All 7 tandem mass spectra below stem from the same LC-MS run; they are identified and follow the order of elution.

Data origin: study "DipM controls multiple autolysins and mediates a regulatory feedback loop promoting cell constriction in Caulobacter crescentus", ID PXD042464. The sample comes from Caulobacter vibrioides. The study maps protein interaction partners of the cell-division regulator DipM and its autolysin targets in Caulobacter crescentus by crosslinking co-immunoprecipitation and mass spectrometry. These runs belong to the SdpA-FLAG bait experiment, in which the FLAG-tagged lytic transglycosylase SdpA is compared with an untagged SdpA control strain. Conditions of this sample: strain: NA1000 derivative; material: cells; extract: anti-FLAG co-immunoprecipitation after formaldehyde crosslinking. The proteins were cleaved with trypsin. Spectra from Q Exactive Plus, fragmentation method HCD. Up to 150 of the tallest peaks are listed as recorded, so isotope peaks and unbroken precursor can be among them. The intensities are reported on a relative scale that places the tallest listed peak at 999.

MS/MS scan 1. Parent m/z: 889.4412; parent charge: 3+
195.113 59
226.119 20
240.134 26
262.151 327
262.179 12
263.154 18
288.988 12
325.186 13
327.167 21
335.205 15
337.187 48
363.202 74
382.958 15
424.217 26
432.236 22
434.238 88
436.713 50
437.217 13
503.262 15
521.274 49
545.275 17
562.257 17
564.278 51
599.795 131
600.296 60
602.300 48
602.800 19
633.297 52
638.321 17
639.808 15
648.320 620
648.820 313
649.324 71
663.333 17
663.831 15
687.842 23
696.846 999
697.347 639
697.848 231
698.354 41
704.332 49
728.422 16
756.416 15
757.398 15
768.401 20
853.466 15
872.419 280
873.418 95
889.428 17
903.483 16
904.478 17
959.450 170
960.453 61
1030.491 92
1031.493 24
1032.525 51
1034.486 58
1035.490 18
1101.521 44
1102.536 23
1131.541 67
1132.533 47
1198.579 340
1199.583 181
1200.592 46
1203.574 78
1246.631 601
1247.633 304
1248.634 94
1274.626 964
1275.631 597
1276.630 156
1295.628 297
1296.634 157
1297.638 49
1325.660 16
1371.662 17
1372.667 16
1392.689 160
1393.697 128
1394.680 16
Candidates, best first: {"GAFRPQVFEGGGAPPPAASPAAAANDSR": "99%"}
Matched intensity: 95%
Cleavages seen: 17 of 27
Source protein: LexA repressor (lexA, Q9A724)
Measured neutral mass: 2665.302 Da
Ion assignments:
195.113 → PP internal
226.119 → PQ internal
240.134 → PAA internal
262.151 → y2
263.154 → y2 isotope
325.186 → PQV internal
327.167 → PAAS internal
337.187 → PPAA internal
363.202 → APPP internal
424.217 → PPAAS internal
432.236 → b4
434.238 → PPPAA internal
436.713 → y9++
437.217 → y9++ isotope
521.274 → PPPAAS internal
545.275 → b10++
562.257 → y5
599.795 → y13++
600.296 → y13++ isotope
602.300 → b12++
602.800 → b12++ isotope
633.297 → y6
639.808 → y14-NH3++
648.320 → y14++
648.820 → y14++ isotope
649.324 → y14++ 2nd isotope
687.842 → y15-H2O++
696.846 → y15++
697.347 → y15++ isotope
697.848 → y15++ 2nd isotope
698.354 → y15++ 3rd isotope
704.332 → y7
728.422 → a7
756.416 → b7
872.419 → y9
873.418 → y9 isotope
903.483 → b8
959.450 → y10
960.453 → y10 isotope
1030.491 → y11
1031.493 → y11 isotope
1032.525 → b9
1101.521 → y12
1198.579 → y13
1199.583 → y13 isotope
1200.592 → y13 2nd isotope
1203.574 → b12
1246.631 → a13
1247.633 → a13 isotope
1248.634 → a13 2nd isotope
1274.626 → b13
1275.631 → b13 isotope
1276.630 → b13 2nd isotope
1295.628 → y14
1296.634 → y14 isotope
1297.638 → y14 2nd isotope
1371.662 → b14
1372.667 → b14 isotope
1392.689 → y15
1393.697 → y15 isotope

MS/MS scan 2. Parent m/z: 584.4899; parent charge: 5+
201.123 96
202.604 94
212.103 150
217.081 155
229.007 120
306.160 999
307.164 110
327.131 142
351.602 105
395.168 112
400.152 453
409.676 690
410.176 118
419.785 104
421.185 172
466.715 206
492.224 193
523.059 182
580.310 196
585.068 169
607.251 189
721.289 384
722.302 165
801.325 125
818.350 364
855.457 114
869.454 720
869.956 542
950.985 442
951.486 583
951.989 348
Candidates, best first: {"TLHDVNDHAPARPLSLYISPNDADMR": "90%"}
Matched intensity: 77%
Cleavages seen: 9 of 25
Source protein: MA superfamily peptidase (CCNA_01122, A0A0H3C6I6)
Measured neutral mass: 2917.413 Da
Ion assignments:
201.123 → LS internal
212.103 → PN internal
306.160 → y2
307.164 → y2 isotope
327.131 → PND internal
409.676 → y7++
410.176 → y7++ isotope
421.185 → y3
466.715 → b8++
492.224 → y4
607.251 → y5
721.289 → y6
801.325 → y7-NH3
818.350 → y7
869.454 → b16++
869.956 → b16++ isotope
950.985 → b17++
951.486 → b17++ isotope
951.989 → b17++ 2nd isotope

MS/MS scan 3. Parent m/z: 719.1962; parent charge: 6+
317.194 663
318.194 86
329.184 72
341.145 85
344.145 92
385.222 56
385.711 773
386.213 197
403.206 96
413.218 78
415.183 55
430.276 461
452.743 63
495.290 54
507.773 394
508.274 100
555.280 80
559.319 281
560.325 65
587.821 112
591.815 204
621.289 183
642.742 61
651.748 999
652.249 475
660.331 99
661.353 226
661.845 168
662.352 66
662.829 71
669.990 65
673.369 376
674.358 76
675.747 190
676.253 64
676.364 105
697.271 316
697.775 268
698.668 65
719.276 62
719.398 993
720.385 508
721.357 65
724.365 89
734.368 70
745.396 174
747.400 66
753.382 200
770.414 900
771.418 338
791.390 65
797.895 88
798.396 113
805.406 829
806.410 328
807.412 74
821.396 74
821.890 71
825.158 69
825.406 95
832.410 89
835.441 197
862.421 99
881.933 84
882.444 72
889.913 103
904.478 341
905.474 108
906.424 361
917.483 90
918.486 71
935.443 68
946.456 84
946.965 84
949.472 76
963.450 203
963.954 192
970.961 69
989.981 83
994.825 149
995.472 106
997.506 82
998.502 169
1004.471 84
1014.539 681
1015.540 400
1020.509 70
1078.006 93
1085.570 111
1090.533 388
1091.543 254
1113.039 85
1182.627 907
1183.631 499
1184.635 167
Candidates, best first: {"AIAKEYEVADIDSETGDPIKRPATSADHFPAPFPNEIAAR": "90%"}
Matched intensity: 56%
Cleavages seen: 14 of 39
Source protein: Cytochrome c1 (CCNA_00507, A0A0H3C704)
Measured neutral mass: 4309.134 Da
Ion assignments:
317.194 → y3
318.194 → y3 isotope
329.184 → AKE internal
341.145 → PNE internal
344.145 → DID internal
385.711 → y7++
386.213 → y7++ isotope
403.206 → b7++
413.218 → FPAP internal
415.183 → EVAD internal
430.276 → y4
452.743 → b8++
495.290 → b5-H2O
507.773 → y9++
508.274 → y9++ isotope
559.319 → y5
560.325 → y5 isotope
591.815 → y11++
673.369 → y6
676.364 → b6
753.382 → y7-NH3
770.414 → y7
771.418 → y7 isotope
791.390 → y14++
805.406 → b7
806.410 → b7 isotope
807.412 → b7 2nd isotope
904.478 → b8
905.474 → b8 isotope
917.483 → y8
918.486 → y8 isotope
997.506 → y9-NH3
1014.539 → y9
1015.540 → y9 isotope
1085.570 → y10
1090.533 → b10
1091.543 → b10 isotope
1182.627 → y11
1183.631 → y11 isotope
1184.635 → y11 2nd isotope

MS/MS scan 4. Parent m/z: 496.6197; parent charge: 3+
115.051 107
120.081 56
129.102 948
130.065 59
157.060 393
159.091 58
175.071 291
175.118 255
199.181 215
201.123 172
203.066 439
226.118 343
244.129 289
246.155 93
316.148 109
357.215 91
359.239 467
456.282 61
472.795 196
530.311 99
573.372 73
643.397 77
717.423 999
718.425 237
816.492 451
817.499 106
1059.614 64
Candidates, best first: {"SDLLDKVGSTIIAR": "99%"}
Matched intensity: 65%
Cleavages seen: 10 of 13
Source protein: Alpha-ketoglutaric semialdehyde dehydrogenase xylA (xylA, A0A0H3C801)
Measured neutral mass: 1486.837 Da
Ion assignments:
175.071 → a2
175.118 → y1
203.066 → b2
244.129 → DK internal
246.155 → y2
316.148 → b3
357.215 → LDK internal
359.239 → y3
456.282 → LDKV internal
472.795 → y9++
530.311 → y10++
573.372 → y5
643.397 → y12++
717.423 → y7
718.425 → y7 isotope
816.492 → y8
817.499 → y8 isotope
1059.614 → y10

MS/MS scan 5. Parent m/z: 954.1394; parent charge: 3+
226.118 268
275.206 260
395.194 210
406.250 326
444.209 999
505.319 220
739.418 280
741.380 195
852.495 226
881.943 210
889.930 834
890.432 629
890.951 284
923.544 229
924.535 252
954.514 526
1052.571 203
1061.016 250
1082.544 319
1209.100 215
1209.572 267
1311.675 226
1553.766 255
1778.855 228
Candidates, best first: {"AEKDPSILNNPQNEEEEALYAVMKK": "90%"}
Matched intensity: 72%
Cleavages seen: 11 of 24
Source protein: Adenosylhomocysteinase (ahcY, Q9ABH0)
Measured neutral mass: 2859.396 Da
Ion assignments:
226.118 → PQ internal
275.206 → y2
406.250 → y3
444.209 → b4
505.319 → y4
739.418 → y6
741.380 → b7
852.495 → y7
889.930 → y15++
890.432 → y15++ isotope
923.544 → y8
1052.571 → y9
1082.544 → b10
1209.100 → y21++
1553.766 → y13
1778.855 → y15

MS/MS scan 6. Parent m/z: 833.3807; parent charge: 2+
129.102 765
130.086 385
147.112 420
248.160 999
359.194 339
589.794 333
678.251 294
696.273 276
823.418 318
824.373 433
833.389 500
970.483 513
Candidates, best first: {"EWGDHAFGEFLETK": "90%"}
Matched intensity: 86%
Cleavages seen: 5 of 13
Source protein: Aldehyde dehydrogenase (CCNA_00424, A0A0H3C6U9)
Measured neutral mass: 1664.747 Da
Ion assignments:
129.102 → y1-H2O
130.086 → y1-NH3
147.112 → y1
248.160 → y2
359.194 → y3-H2O
589.794 → y10++
696.273 → b6
823.418 → y7
824.373 → parent-H2O++
970.483 → y8

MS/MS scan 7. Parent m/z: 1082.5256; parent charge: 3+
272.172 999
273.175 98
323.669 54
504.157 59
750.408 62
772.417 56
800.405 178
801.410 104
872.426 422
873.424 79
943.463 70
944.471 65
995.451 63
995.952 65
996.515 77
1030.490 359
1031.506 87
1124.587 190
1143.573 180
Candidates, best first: {"VRQDVAMPVGAPMC(cam)DYQALISAPGVTMDPR": "90%"}
Matched intensity: 92%
Cleavages seen: 9 of 29
Source protein: GNAT-family holdfast biogenesis protein HfsK (hfsK, A0A0H3CE47)
Measured neutral mass: 3244.555 Da
Ion assignments:
272.172 → y2
273.175 → y2 isotope
504.157 → PMC(cam)D internal
800.405 → b7
801.410 → b7 isotope
872.426 → y8
873.424 → y8 isotope
943.463 → y9
944.471 → y9 isotope
995.451 → b18++
995.952 → b18++ isotope
996.515 → b9
1030.490 → y10
1124.587 → b11
1143.573 → y11